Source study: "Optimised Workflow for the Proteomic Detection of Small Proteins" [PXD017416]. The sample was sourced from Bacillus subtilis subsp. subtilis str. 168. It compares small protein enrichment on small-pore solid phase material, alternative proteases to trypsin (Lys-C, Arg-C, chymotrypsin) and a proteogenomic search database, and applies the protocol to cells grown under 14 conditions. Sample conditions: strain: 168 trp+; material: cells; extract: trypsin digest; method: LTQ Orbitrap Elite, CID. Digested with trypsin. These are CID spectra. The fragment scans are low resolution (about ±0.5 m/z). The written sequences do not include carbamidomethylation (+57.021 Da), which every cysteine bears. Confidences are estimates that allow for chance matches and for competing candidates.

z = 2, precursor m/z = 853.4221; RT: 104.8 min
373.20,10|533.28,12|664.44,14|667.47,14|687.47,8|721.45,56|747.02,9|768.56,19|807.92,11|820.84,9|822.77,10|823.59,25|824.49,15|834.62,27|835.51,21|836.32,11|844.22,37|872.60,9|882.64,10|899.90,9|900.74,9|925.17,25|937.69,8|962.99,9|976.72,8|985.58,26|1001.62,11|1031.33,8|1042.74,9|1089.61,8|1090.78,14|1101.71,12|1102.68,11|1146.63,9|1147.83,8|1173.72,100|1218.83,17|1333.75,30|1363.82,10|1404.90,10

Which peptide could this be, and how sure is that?
AVMACPELLGGFSTPR
How sure: almost certain, 99%

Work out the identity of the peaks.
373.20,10 [b4 or y3]|533.28,12 [b5]|664.44,14 [y6]|667.47,14 [y12++]|687.47,8 [?]|721.45,56 [y7]|747.02,9 [?]|768.56,19 [y14++]|807.92,11 [?]|820.84,9 [?]|822.77,10 [?]|823.59,25 [?]|824.49,15 [?]|834.62,27 [y8]|835.51,21 [?]|836.32,11 [?]|844.22,37 [parent-H2O++]|872.60,9 [b8]|882.64,10 [?]|899.90,9 [?]|900.74,9 [?]|925.17,25 [?]|937.69,8 [?]|962.99,9 [?]|976.72,8 [?]|985.58,26 [b9]|1001.62,11 [?]|1031.33,8 [?]|1042.74,9 [b10]|1089.61,8 [?]|1090.78,14 [?]|1101.71,12 [?]|1102.68,11 [?]|1146.63,9 [?]|1147.83,8 [?]|1173.72,100 [y11]|1218.83,17 [?]|1333.75,30 [y12]|1363.82,10 [?]|1404.90,10 [y13]

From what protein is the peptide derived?
Uncharacterized protein YbbK (ybbK, Q45584), residues 34 to 49.